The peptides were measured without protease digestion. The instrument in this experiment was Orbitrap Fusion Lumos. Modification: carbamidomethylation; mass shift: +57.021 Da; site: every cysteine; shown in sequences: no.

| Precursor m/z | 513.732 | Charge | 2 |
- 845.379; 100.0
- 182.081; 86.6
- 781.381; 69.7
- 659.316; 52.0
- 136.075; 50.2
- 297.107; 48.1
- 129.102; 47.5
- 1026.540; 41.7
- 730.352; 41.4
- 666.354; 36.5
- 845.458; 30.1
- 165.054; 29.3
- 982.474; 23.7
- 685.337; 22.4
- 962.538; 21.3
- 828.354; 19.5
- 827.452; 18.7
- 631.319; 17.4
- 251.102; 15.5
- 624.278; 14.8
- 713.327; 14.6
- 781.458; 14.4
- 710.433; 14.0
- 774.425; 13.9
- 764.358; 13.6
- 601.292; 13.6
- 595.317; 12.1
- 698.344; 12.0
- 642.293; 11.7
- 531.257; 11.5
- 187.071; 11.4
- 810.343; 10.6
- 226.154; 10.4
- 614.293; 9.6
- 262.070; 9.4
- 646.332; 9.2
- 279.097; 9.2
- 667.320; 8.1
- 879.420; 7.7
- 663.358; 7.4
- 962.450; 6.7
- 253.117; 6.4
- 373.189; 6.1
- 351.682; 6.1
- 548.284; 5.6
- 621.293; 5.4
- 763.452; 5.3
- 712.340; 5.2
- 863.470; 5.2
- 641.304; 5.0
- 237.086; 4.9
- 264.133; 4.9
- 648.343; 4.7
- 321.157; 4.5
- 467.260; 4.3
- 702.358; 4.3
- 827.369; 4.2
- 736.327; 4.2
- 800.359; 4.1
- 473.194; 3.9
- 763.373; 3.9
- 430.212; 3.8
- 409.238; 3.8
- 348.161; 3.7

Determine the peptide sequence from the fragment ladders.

For the precursor at m/z 513.732 in charge state 2+, the neutral mass is 1025.449 Da.

y ladder from the C-terminus, baseline water + proton = 19.018:
y1 182.081: +163.063 = Y
y2 297.107: +115.026 = D
y? 879.420: +582.313 = a stretch that the mass alone does not identify
Last y ion to MH+: 147.04 = M(+15.99)

The b ladder begins at 1.007 (a proton) and is read from the N-terminus:
b? 373.189: +372.182 = a stretch that the mass alone does not identify
b? 430.212: +57.023 = G
b? 531.257: +101.045 = T
b? 659.316: +128.059 = Q
b? 730.352: +71.036 = A
b? 845.379: +115.027 = D
Subtract the last b ion from the whole peptide (MH+, less water): 163.07 = Y

Across the two ladders, b 373.189 to the complement of y 879.420: 225.15 = a mass that would fit K + P

Result: M(+15.99)[gap 225.15]GTQADY, incomplete where a mass is shown.

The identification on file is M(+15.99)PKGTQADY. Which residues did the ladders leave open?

Gap 225.15 -> PK (225.148)
The whole peptide comes to 1025.449 Da, against 1025.449 measured.

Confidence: 99%
Assigned peaks: 136.08 [Y immonium] | 182.08 [y1] | 187.07 [AD internal] | 226.15 [PK internal] | 279.10 [y2-H2O] | 297.11 [y2] | 321.16 [b6-H2O^2] | 373.19 [b3] | 430.21 [b4] | 467.26 [b5-CH4SO] | 531.26 [b5] | 595.32 [b6-CH4SO] | 631.32 [a6] | 641.30 [b6-H2O] | 642.29 [b6-NH3] | 659.32 [b6] | 666.35 [b7-CH4SO] | 702.36 [a7] | 712.34 [b7-H2O] | 713.33 [b7-NH3] | 730.35 [b7] | 764.36 [y7-H2O] | 781.38 [b8-CH4SO] | 827.37 [b8-H2O] | 828.35 [b8-NH3] | 845.38 [b8] | 879.42 [y8]